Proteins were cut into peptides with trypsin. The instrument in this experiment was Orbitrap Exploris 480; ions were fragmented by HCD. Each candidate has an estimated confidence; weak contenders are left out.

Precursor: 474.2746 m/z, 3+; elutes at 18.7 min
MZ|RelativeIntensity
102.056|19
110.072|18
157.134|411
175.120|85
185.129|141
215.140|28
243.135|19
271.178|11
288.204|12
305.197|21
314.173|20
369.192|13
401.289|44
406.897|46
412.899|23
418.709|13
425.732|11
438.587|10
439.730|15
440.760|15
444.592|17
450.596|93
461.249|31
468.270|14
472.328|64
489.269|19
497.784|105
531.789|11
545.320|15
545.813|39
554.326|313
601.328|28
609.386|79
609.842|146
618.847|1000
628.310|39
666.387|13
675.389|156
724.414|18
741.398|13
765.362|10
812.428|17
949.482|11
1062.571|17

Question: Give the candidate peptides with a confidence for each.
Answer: ALELNRDHALIR
Assignment confidence: secure

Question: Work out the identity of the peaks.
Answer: 102.056 immonium E, 110.072 immonium H, 157.134 a(2), 175.120 y(1), 185.129 b(2), 215.140 internal LE-CO, 243.135 internal LE, 271.178 y(2)-NH3, 288.204 y(2), 305.197 y(5)²⁺, 314.173 b(3), 401.289 y(3), 412.899 y(10)³⁺, 440.760 y(7)²⁺, 450.596 y(11)³⁺, 468.270 precursor-H2O³⁺, 472.328 y(4), 489.269 y(8)-NH3²⁺, 497.784 y(8)²⁺, 545.320 y(9)-H2O²⁺, 545.813 y(9)-NH3²⁺, 554.326 y(9)²⁺, 609.386 y(5), 609.842 y(10)-H2O²⁺, 618.847 y(10)²⁺, 666.387 y(11)-H2O²⁺, 675.389 y(11)²⁺, 724.414 y(6), 812.428 b(7), 949.482 b(8)